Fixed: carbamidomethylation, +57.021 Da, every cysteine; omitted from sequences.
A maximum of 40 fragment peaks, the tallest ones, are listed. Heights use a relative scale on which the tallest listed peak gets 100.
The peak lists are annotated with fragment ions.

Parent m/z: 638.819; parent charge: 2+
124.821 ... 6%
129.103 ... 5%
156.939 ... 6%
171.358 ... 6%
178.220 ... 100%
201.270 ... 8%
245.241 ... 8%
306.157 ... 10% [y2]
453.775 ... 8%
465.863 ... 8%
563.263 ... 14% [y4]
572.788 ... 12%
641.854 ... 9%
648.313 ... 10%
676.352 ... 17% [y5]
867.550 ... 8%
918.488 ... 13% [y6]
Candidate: ETQK[+114.0429]LQEMR
Confidence: 0.99
Modified residues: a diglycine remnant of ubiquitin on K4
Explained intensity: 21%
Bond coverage: 4 of 8
From protein: Condensin complex subunit 1 (NCAPD2, Q15021)
Location: 453-461
Species: Homo sapiens
Observed mass: 1275.623 Da
Order not fixed by the main ion series: E1-Q3, Q6-E7, M8-R9

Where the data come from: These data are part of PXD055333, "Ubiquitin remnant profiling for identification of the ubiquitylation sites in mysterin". Source organism: Homo sapiens. Conditions of this sample: strain: HEK293T; material: cells; genotype: mysterin RING finger mutant (H4014N) overexpression; extract: K-ε-GG ubiquitin remnant peptide enrichment. The digest was prepared with trypsin. Run on Orbitrap Fusion Lumos, fragmented with HCD.